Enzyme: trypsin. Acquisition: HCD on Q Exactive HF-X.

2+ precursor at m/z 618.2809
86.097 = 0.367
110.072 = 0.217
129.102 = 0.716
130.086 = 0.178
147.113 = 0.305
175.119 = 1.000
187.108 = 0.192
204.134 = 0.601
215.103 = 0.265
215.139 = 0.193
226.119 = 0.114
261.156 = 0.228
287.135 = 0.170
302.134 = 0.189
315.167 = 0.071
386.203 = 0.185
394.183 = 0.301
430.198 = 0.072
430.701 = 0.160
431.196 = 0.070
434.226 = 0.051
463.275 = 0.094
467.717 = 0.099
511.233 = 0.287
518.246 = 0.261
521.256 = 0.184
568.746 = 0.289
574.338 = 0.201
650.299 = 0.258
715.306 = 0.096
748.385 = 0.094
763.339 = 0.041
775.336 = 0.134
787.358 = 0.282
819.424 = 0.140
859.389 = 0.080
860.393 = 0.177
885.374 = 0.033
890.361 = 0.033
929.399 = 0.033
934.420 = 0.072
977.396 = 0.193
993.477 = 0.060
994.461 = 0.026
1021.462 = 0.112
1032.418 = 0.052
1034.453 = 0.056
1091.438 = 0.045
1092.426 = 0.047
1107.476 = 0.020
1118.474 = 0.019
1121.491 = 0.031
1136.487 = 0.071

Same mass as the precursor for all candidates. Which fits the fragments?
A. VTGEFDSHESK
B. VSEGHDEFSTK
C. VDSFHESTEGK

Choice C, VDSFHESTEGK. Count of matched b and y ions: 3 for A, 4 for B and 17 for C.

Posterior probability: 99%
Annotated peaks:
110.072	imm H
129.102	y1-18
130.086	y1-17
147.113	y1
187.108	a2
204.134	y2
215.103	b2
302.134	b3
315.167	y3-18
394.183	y7(2+)
431.196	b4-18
434.226	y4
467.717	y8(2+)
511.233	y9(2+)
521.256	y5
568.746	y10(2+)
650.299	y6
715.306	b6
787.358	y7
885.374	b8-18
934.420	y8
1021.462	y9
1032.418	b9
1118.474	y10-18
1136.487	y10